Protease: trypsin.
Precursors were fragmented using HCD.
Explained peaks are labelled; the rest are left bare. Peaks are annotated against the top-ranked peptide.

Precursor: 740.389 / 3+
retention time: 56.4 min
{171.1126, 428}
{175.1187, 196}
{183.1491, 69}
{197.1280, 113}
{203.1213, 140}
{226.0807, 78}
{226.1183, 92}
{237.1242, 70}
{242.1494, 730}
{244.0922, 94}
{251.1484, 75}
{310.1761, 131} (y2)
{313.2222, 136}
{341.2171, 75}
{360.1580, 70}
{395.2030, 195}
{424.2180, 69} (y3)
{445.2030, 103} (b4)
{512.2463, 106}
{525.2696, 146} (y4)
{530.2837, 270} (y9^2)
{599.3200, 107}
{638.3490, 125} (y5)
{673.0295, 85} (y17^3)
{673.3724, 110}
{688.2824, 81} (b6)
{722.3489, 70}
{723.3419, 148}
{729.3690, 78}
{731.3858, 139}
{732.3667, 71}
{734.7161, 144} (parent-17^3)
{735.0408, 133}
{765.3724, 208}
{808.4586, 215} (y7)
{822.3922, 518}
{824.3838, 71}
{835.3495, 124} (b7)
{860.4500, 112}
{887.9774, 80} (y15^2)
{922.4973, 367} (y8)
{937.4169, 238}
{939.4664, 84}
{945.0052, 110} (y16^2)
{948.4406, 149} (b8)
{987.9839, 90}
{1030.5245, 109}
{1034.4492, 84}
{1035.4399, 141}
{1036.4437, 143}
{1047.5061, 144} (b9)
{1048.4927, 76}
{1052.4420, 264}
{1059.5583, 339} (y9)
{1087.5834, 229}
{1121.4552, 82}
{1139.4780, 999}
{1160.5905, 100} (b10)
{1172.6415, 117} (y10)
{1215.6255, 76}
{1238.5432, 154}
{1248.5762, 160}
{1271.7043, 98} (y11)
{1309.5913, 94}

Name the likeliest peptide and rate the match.
SDKNNEFIVIHNGIITNYK
Est. probability: 0.99